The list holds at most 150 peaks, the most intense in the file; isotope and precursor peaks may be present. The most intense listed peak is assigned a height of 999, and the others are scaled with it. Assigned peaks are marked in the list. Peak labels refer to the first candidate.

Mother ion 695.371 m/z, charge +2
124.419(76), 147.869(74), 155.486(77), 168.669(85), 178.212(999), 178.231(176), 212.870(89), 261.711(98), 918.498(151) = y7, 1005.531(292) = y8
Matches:
- EAALSTALSEK(gg)R [60%]
- none of these [40%]

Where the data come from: Source organism: Homo sapiens. The sample: strain: HEK293T; material: cells; genotype: mysterin RING finger and ATPase mutant (H4014N/K2426A/K2775A) overexpression; extract: K-ε-GG ubiquitin remnant peptide enrichment. Proteolysis: trypsin. Spectra from Orbitrap Fusion Lumos, fragmentation method HCD.